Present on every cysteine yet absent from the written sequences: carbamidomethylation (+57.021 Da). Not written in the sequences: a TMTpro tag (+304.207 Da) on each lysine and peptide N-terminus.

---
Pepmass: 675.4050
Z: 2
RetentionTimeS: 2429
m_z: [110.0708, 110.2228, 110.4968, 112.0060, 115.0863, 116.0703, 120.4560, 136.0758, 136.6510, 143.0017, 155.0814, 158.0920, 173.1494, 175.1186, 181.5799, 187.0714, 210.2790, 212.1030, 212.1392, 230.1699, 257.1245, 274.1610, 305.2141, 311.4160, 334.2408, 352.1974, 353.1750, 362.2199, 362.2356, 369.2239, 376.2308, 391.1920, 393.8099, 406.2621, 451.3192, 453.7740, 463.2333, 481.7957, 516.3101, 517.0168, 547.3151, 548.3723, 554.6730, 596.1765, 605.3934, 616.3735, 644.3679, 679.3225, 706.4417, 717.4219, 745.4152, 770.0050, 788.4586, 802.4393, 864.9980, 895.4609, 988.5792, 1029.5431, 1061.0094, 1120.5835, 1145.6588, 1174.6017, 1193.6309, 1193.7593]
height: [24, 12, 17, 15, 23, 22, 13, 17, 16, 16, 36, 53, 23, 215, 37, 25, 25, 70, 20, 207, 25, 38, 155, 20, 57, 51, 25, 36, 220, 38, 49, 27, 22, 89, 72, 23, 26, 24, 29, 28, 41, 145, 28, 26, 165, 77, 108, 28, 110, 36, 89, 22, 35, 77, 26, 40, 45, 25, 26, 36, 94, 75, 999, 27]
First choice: GPGGATGPK
Est. probability: 99%
PTMs: only the fixed ones; Monoisotopic mass: 1348.7960 Da; Error: -0.4 ppm; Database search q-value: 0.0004; Protein: Collagen, type IX, alpha 3 (Col9a3, A2ACT7); Protein's organism: Mus musculus; Observed mass: 1348.795 Da
Interpreted peaks:
* 451.3192 = y1
* 548.3723 = y2
* 605.3934 = y3
* 706.4417 = y4
* 988.5792 = y8
* 362.2356 = b1
* 516.3101 = b3
* 644.3679 = b5
* 745.4152 = b6
* 802.4393 = b7
* 334.2408 = a1
* 616.3735 = a5
* 717.4219 = a6
* 212.1030 = int PGG
* 305.2141 = intact tag

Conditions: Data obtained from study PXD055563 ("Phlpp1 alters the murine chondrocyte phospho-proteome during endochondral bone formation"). The sample derives from Mus musculus. Experimental condition: material: chondrocytes; extract: total protein (unenriched); fraction: 07. Enzyme used for proteolysis: trypsin. Tandem mass spectra were obtained on Orbitrap Fusion Lumos.